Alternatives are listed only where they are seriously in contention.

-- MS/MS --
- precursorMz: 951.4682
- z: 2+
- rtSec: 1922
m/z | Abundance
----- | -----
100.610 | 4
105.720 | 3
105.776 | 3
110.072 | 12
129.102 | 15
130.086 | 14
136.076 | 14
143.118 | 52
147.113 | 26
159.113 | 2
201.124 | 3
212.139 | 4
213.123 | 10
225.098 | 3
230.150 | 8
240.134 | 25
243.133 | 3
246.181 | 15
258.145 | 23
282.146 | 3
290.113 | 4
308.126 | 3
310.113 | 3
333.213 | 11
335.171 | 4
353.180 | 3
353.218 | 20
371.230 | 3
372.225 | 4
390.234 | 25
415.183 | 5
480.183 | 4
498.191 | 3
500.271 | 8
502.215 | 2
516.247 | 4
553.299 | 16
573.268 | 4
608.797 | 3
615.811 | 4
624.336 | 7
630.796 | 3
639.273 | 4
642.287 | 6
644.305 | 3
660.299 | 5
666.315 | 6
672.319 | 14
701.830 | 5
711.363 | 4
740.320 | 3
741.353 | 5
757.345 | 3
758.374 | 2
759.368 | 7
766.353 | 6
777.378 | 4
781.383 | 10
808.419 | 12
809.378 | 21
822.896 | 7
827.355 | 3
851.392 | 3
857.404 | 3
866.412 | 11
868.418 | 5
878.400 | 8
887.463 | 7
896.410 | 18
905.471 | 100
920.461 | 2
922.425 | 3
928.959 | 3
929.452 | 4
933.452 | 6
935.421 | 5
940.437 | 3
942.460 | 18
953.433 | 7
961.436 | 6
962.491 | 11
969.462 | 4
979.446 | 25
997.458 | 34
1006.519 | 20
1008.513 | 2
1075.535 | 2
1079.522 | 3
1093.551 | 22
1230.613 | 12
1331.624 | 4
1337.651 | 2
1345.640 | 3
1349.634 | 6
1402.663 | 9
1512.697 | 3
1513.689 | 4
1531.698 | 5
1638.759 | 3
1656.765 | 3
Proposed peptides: {"[+57.0215]-LSLEGDHSTPPSAYGSVK": "high, 85%", "none of these": "very low, 15%"}
Modified residues: carbamidomethylation on the N-terminus
Elemental formula: C82H128N22O30
Calculated mass: 1900.9167 Da
Precursor mass error: +2.7 ppm
Share of listed intensity explained: 82%
Observed mass: 1900.922 Da
Peaks accounted for:
* 110.072 = immonium H
* 129.102 = y1-H2O
* 130.086 = y1-NH3
* 136.076 = immonium Y
* 143.118 = a1
* 147.113 = y1
* 201.124 = int. SL
* 225.098 = int. HS
* 230.150 = a2
* 240.134 = b2-H2O
* 243.133 = int. LE
* 246.181 = y2
* 258.145 = b2
* 282.146 = int. PPS
* 290.113 = int. YGS-H2O
* 308.126 = int. YGS
* 310.113 = int. GDH
* 333.213 = y3
* 353.180 = int. PPSA
* 353.218 = b3-H2O
* 371.230 = b3
* 372.225 = y4-H2O
* 390.234 = y4
* 415.183 = int. LEGD
* 500.271 = b4
* 516.247 = int. PPSAY
* 553.299 = y5
* 573.268 = int. PPSAYG
* 615.811 = y12 2+
* 624.336 = y6
* 630.796 = b12-H2O 2+
* 666.315 = b13-H2O 2+
* 672.319 = b6
* 701.830 = y14 2+
* 711.363 = y7
* 757.345 = y15-H2O 2+
* 766.353 = y15 2+
* 781.383 = a7
* 808.419 = y8
* 809.378 = b7
* 822.896 = y16 2+
* 857.404 = y17-H2O 2+
* 866.412 = y17 2+
* 868.418 = a8
* 887.463 = y9-H2O
* 896.410 = b8
* 905.471 = y9
* 942.460 = parent-H2O 2+
* 969.462 = a9
* 979.446 = b9-H2O
* 997.458 = b9
* 1006.519 = y10
* 1075.535 = y11-H2O
* 1093.551 = y11
* 1230.613 = y12
* 1331.624 = b13-H2O
* 1345.640 = y13
* 1349.634 = b13
* 1402.663 = y14
* 1512.697 = b14
* 1513.689 = y15-H2O
* 1531.698 = y15

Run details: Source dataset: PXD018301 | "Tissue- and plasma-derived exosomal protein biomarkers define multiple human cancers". Organisms in this study: Homo sapiens and Mus musculus. Experimental condition: strain: 4T1 (breast cancer cell line); material: exosomes from cell culture supernatant; extract: sequential ultracentrifugation, tryptic digest. The proteins underwent trypsin digestion. Frag. method: HCD.